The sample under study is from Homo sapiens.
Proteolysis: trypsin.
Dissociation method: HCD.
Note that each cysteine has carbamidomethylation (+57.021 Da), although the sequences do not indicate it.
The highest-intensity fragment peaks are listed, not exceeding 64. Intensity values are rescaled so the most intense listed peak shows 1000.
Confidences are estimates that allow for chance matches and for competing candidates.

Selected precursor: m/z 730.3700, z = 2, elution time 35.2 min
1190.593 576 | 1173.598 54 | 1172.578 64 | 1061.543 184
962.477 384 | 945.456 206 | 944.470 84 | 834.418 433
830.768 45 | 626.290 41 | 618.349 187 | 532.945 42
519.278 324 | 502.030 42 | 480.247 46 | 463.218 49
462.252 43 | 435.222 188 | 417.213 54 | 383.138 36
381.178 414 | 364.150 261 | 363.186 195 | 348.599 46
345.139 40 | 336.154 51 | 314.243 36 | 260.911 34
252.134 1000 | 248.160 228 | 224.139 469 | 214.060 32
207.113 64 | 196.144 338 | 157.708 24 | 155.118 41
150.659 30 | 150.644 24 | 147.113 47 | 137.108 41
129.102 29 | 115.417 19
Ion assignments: 147.11 [y1+ +K], 248.16 [y2+ +T], 363.19 [y3+ +D], 462.25 [y4+ +V], 519.28 [y5+ +G], 618.35 [y6+ +V], 834.42 [y8+ +TD], 962.48 [y9+ +Q], 1061.54 [y10+ +V], 1190.59 [y11+ +E], 129.10 [y1-H2O+], 944.47 [y9-H2O+], 945.46 [y9-NH3+], 1172.58 [y11-H2O+], 252.13 [b2-H2O+], 381.18 [b3-H2O+], 480.25 [b4-H2O+], 345.14 [int. QTD]
ID: [Acetyl]-INEVQTDVGVDTK
Confidence in the match: 99%
Not ruled out: none
Modifications: acetylation on the N-terminus
Elemental formula: C61H102N16O25
Monoisotopic mass: 1458.7202 Da
Explained intensity: 69%
Backbone bonds with an ion: 10 of 12
Measured neutral mass: 1458.725 Da
Order taken from the database: I1-N2, T6-D7